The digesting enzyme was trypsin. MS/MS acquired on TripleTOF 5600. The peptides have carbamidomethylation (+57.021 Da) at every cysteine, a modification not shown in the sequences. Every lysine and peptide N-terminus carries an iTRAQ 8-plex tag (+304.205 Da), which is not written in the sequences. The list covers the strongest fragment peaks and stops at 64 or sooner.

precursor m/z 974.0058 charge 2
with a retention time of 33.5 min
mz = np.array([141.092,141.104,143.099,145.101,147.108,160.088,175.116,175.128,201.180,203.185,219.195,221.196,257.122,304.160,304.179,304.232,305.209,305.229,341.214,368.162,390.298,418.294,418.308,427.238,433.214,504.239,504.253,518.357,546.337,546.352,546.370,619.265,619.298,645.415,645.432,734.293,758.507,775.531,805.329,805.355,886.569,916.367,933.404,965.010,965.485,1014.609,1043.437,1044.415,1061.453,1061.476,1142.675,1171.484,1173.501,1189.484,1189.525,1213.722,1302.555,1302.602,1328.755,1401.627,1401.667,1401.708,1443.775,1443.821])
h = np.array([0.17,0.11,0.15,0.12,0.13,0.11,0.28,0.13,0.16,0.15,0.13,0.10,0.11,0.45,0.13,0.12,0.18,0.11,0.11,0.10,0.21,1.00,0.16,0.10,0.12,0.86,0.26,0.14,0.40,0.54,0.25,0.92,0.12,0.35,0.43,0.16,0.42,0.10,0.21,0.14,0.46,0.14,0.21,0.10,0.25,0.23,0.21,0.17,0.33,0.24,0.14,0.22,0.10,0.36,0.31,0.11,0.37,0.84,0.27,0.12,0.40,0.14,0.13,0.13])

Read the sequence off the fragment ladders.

The neutral mass of the precursor (m/z 974.0058, 2+) is 1945.997 Da.

Starting from water plus a proton (19.018), the y series reads from the C-terminus:
y1 175.116: +156.098 = R
y2 304.160: +129.044 = E
y4 504.239: +200.079 = tentatively A + E, order unknown
y5 619.265: +115.026 = D
y6 734.293: +115.028 = D
y7 805.329: +71.036 = A
y8 933.404: +128.075 = Q
y9 1061.453: +128.049 = Q
y10 1189.525: +128.072 = Q
y11 1302.602: +113.077 = L/I
y12 1401.667: +99.065 = V
Last y ion to whole peptide (MH+): 545.34 = tentatively L/I + Q, after taking off the terminal +304.21, order unknown

b ions: N-terminus first, starting mass one proton (1.007):
b1 418.294: +417.287 = L/I with the terminal +304.21
b2 546.352: +128.058 = Q
b3 645.432: +99.080 = V
b4 758.507: +113.075 = L/I
b5 886.569: +128.062 = Q
b6 1014.609: +128.040 = Q
b7 1142.675: +128.066 = Q
b8 1213.722: +71.047 = A
b9 1328.755: +115.033 = D
b10 1443.775: +115.020 = D

Combined: LQVLQQQADD<200.079>ER. These steps give only the mass of each gap. Leu and Ile weigh the same, so both are written L.

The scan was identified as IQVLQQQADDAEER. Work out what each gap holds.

200.079 = AE (calculated 200.080)
Its calculated mass is 1946.001 Da, and the precursor gives 1945.997.

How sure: near certain, 99%
Assignments:
y1	175.116
y2	304.160
y4	504.239
y5	619.265
y6	734.293
y7	805.329
y8	933.404
y9	1061.453
y10	1189.525
y11	1302.602
y12	1401.667
b1	418.294
b2	546.352
b3	645.432
b4	758.507
b5	886.569
b6	1014.609
b7	1142.675
b8	1213.722
b9	1328.755
b10	1443.775
y8-NH3	916.367
y9-H2O	1043.437
y9-NH3	1044.415
y10-H2O	1171.484
a1	390.298
a2	518.357
p-H2O²⁺	965.010
p-NH3²⁺	965.485
internal-QQ	257.122